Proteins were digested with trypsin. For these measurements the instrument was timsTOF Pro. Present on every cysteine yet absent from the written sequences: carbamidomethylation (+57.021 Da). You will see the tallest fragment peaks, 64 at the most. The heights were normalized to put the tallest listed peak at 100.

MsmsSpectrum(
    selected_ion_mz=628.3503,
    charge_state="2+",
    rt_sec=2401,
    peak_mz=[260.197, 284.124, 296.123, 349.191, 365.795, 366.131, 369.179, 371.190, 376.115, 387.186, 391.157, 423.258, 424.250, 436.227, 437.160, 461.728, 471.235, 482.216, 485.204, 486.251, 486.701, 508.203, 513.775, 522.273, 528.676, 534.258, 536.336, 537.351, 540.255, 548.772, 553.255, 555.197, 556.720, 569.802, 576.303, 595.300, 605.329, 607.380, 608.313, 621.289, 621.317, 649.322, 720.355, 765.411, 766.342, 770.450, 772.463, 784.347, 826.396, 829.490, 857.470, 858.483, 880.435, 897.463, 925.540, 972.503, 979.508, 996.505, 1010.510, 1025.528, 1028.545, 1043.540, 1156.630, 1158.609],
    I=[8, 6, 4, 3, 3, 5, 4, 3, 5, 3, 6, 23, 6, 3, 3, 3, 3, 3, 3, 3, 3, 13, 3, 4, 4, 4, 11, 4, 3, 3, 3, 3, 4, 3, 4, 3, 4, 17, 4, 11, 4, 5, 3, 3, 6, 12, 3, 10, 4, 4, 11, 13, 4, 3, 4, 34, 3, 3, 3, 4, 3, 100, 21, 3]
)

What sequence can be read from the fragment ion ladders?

A precursor at m/z 628.3503 with charge 2+ means a neutral mass of 1254.686 Da.

y series, C-terminal residue first, counted from water plus a proton (19.018):
y2 260.197: +241.179 = tentatively K + L/I, order unknown
y3 423.258: +163.061 = Y
y4 536.336: +113.078 = L/I
y5 607.380: +71.044 = A
y6 770.450: +163.070 = Y
y7 857.470: +87.020 = S
y8 972.503: +115.033 = D
y9 1043.540: +71.037 = A
y10 1156.630: +113.090 = L/I
Spacing between the final y ion and MH+: 99.06 = V

Here is the b series, read from the N-terminus and starting from a proton (1.007):
b? 486.251: +485.244 = residues left unassigned
b? 649.322: +163.071 = Y
b? 720.355: +71.033 = A
b? 996.505: +276.150 = tentatively L/I + Y, order unknown
Delta mass, final b ion to full peptide (MH+ minus water): 241.18 = tentatively K + L/I, order unknown

Combined: VLADSYALY{241.179}. These steps give only the mass of each gap. L is written for L/I.

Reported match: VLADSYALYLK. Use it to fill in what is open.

LK accounts for the 241.179 gap (calc. 241.179).
Calculated mass 1254.686 Da; observed 1254.686 Da.

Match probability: 99%
Fragment annotation: y2 at 260.20, int. DSY at 366.13, int. LADS at 387.19, y3 at 423.26, b5 at 486.25, y9²⁺ at 522.27, y4 at 536.34, y10-H2O²⁺ at 569.80, y5 at 607.38, b6 at 649.32, b7 at 720.36, y6 at 770.45, y7 at 857.47, y8 at 972.50, b9 at 996.51, y9-H2O at 1025.53, y9 at 1043.54, y10 at 1156.63